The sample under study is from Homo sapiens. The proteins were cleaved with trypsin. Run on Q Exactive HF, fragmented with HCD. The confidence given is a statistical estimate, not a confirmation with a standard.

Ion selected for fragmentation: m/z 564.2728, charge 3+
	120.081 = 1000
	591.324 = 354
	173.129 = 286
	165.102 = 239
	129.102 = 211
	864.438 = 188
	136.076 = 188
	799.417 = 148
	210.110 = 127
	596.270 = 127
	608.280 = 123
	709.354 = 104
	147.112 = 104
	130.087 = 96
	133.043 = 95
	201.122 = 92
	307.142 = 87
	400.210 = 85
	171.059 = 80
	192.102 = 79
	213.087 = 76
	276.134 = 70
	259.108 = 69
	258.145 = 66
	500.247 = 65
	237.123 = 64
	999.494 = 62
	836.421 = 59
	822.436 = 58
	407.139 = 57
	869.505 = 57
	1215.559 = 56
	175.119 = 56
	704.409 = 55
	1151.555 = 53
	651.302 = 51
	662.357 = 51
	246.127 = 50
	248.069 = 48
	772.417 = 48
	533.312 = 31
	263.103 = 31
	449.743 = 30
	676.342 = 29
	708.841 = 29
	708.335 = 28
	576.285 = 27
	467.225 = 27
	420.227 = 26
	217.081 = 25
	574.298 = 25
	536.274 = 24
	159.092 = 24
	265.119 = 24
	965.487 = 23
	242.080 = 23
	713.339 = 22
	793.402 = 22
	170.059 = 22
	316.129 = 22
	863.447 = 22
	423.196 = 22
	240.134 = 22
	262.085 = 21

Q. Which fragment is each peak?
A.
| m/z | ion |
|---|---|
| 120.081 | immonium F |
| 129.102 | y1-H2O |
| 130.087 | y1-NH3 |
| 136.076 | immonium Y |
| 147.112 | y1 |
| 258.145 | y2-H2O |
| 259.108 | b2-NH3 |
| 276.134 | b2 |
| 423.196 | y3 |
| 500.247 | y8^2 |
| 536.274 | y4 |
| 576.285 | y10-CH4SO^2 |
| 608.280 | y10^2 |
| 651.302 | y5 |
| 708.335 | b12^2 |
| 708.841 | b12^2 iso1 |
| 772.417 | y7-CH4SO |
| 836.421 | y7 |
| 999.494 | y8 |
| 1151.555 | y10-CH4SO |
| 1215.559 | y10 |

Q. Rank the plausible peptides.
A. FQTVTDYGKDLM(ox)EK [almost certain]